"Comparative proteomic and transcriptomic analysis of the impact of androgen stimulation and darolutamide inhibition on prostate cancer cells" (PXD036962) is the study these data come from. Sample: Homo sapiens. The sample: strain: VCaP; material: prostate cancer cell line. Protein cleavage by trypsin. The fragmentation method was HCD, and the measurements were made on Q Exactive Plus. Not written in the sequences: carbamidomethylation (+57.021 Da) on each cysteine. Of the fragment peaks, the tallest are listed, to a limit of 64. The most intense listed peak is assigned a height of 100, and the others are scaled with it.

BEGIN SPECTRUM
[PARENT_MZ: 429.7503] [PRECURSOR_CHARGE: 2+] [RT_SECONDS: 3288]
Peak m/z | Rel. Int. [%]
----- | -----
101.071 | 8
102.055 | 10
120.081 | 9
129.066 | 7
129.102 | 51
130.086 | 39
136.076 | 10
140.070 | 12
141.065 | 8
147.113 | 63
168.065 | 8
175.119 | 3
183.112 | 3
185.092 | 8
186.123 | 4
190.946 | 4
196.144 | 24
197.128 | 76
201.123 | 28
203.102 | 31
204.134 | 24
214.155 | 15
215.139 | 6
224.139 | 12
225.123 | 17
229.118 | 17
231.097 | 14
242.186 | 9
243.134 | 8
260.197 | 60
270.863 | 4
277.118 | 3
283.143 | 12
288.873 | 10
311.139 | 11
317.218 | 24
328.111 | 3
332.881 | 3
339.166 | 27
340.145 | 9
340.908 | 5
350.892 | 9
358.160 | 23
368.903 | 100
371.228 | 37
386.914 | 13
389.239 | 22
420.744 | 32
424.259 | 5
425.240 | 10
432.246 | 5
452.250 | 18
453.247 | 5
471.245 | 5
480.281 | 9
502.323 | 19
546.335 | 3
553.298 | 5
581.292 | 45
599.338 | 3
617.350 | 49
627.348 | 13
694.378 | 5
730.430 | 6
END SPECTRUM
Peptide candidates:
* QLDIELK (tentative)
* QLDLELK (tentative)
Leucine and isoleucine cannot be told apart here.
Observed mass: 857.486 Da
Labelled peaks, assuming the first: 101.071 [a1], 102.055 [imm. E], 129.102 [y1-H2O], 130.086 [y1-NH3], 147.113 [y1], 201.123 [internal LD-CO], 214.155 [a2], 215.139 [internal IE-CO], 224.139 [b2-H2O], 225.123 [b2-NH3], 229.118 [internal LD], 242.186 [y2-H2O], 243.134 [internal IE], 260.197 [y2], 339.166 [b3-H2O], 358.160 [internal DIE], 371.228 [y3-H2O], 389.239 [y3], 420.744 [p-H2O++], 452.250 [b4-H2O], 471.245 [internal LDIE], 502.323 [y4], 581.292 [b5-H2O], 599.338 [y5-H2O], 617.350 [y5], 694.378 [b6-H2O], 730.430 [y6]